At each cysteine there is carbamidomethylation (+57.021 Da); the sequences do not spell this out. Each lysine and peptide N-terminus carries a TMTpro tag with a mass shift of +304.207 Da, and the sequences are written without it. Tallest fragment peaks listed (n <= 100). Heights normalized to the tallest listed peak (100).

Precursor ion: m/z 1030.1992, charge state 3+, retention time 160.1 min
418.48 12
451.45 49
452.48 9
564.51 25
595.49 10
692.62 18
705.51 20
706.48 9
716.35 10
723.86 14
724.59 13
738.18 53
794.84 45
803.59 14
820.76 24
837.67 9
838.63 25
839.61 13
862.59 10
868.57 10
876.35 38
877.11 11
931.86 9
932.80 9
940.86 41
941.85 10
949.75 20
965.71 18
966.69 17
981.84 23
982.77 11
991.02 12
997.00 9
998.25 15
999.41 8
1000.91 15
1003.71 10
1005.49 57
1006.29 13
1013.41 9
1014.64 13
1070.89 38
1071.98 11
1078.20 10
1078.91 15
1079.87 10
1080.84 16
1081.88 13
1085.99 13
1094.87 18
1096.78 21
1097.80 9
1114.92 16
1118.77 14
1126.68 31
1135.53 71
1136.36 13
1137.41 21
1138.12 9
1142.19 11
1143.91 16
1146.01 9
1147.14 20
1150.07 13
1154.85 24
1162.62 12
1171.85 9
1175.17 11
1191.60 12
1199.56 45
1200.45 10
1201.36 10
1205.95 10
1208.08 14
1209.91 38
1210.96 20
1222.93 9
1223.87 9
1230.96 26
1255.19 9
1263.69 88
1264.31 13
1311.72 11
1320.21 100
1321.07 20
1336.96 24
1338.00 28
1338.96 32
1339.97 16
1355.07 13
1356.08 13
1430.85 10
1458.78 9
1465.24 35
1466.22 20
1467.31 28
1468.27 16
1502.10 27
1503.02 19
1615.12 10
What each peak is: b(1) = 418.48, y(1) = 451.45, y(1) isotope = 452.48, y(2) = 564.51, y(3) = 692.62, b(4) = 723.86, b(10)++ = 738.18, b(11)++ = 794.84, y(4) = 820.76, b(5) = 838.63, b(5) isotope = 839.61, b(12)++ = 876.35, y(12)++ or b(13)++ = 940.86, y(5) = 949.75, b(14)++ = 1005.49, b(15)++ = 1070.89, y(6) = 1080.84, y(6) isotope = 1081.88, b(7) = 1096.78, b(7) isotope = 1097.80, b(16)++ = 1135.53, b(17)++ = 1199.56, y(7) or b(8) = 1209.91, b(9) = 1338.00, y(8) = 1338.96, y(8) isotope = 1339.97, y(9) = 1502.10, y(9) isotope = 1503.02, y(10) = 1615.12
Leading candidate: IAAYDEEIQHLYEEMEQQIK (very high)
Modified residues: only the fixed ones
Calculated monoisotopic mass: 3087.5720 Da
Mass error: +1.2 ppm
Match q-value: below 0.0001
From protein: EF-hand calcium-binding domain-containing protein 4B (CRACR2A, Q9BSW2)
Residues: 226-245
Species: Homo sapiens

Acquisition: The analysed material came from Homo sapiens. The sample: strain: Ramos; material: cells. The peptides come from proteins digested with trypsin. Fragmentation mode: CID. The fragment scans are low resolution (about ±0.5 m/z).